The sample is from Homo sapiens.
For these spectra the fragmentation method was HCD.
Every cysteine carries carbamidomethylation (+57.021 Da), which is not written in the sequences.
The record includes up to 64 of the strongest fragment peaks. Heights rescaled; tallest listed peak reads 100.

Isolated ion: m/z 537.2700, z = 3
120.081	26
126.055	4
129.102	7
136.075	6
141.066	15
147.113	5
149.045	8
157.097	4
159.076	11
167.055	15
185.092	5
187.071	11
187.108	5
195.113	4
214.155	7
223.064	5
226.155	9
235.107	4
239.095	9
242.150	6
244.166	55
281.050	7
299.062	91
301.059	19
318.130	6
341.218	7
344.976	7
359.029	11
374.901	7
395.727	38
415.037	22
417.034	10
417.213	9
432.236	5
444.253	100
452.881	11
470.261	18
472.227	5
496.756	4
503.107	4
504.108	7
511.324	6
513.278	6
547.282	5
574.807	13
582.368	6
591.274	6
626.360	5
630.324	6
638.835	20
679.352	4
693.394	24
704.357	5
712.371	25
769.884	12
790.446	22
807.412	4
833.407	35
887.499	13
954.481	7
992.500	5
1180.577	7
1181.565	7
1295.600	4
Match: ADFQRPPGAAEPEPK
Certainty: 99%
Modifications: none | Theoretical neutral mass: 1608.7896 Da | Error: -0.9 ppm | Share of listed intensity explained: 28% | Cleavages seen: 9 of 14 | Precursor neutral mass: 1608.788 Da
Labelled peaks: [(120.081, "imm(F)"), (129.102, "y1-H2O+"), (147.113, "y1+"), (159.076, "a2+"), (187.071, "b2+"), (187.108, "y3++"), (226.155, "y2-H2O+"), (244.166, "y2+"), (432.236, "int FQR"), (470.261, "y4+"), (496.756, "y10++"), (574.807, "y11++"), (630.324, "y12-NH3++"), (638.835, "y12++"), (712.371, "y13++"), (769.884, "y14++"), (992.500, "y10+")]